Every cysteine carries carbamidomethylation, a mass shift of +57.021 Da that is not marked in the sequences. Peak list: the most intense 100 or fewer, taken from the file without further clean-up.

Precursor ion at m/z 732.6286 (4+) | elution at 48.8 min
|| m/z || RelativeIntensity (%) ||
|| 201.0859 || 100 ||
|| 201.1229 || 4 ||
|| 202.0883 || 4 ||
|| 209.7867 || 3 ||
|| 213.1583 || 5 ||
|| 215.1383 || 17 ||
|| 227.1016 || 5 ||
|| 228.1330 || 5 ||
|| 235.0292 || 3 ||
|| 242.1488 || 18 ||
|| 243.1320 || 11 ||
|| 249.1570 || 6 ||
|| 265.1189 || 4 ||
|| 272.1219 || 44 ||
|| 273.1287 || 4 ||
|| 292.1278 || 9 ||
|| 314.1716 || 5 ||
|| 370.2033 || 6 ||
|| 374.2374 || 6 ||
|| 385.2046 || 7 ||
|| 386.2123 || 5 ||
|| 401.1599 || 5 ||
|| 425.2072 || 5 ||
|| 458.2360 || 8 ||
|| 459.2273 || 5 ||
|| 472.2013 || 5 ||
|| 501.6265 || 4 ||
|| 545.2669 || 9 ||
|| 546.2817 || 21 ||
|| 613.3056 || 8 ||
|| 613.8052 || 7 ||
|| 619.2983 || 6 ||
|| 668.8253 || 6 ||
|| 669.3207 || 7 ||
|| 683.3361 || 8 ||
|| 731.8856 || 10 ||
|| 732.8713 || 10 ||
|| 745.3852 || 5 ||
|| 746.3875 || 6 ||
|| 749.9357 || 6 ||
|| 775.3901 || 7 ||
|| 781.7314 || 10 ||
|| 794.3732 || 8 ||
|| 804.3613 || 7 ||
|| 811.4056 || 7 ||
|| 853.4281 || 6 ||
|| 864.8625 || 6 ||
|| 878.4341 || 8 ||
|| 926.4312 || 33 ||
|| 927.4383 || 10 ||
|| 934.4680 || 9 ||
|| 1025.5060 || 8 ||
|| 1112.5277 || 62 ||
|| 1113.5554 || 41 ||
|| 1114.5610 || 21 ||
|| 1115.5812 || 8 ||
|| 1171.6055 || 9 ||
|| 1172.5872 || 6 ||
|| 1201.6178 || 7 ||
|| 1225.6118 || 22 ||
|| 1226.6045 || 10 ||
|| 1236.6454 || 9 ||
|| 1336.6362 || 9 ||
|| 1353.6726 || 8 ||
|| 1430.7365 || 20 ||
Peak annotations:
  374.24 y3
  546.28 y5
  683.34 y6
  811.41 y7
  926.43 y8
  1025.51 y9
  1112.53 y10
  1225.61 y11
  613.31 y11^2
  1353.67 y12
  1171.61 y20^2
  201.09 b2
  272.12 b3
  401.16 b4
  472.20 b5
  794.37 y7-NH3
  1336.64 y12-NH3
  668.83 y12-NH3^2
  853.43 y15-NH3^2
  1113.56 b20-H2O^2
  201.12 internal-IS
  228.13 internal-VQ
  242.15 internal-QL
  292.13 internal-YQ
  314.17 internal-EAL
  385.20 internal-AEAL
  202.09 b2 M+1
  613.81 y11^2 M+1
  669.32 y12-NH3^2 M+1
  927.44 y8 M+1
  1226.60 y11 M+1
Best candidate: AEAEALYQTKVQQLQISVDQHGDNLK with an M+1 precursor (90%)
Formula: C126H204N36O44
Explained intensity: 65%
Cleavages seen: 14 of 25
Taxon: Homo sapiens
Precursor neutral mass: 2926.485 Da (M+1 peak)
Residues the ladder does not order: A1-E2, Y7-L14, G22-D23, N24-K26

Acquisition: Organism(s): Homo sapiens. The sample: material: urine; method: MStern blot, Q Exactive, 75 min gradient, DDA. The digesting enzyme was trypsin. The fragmentation method was HCD.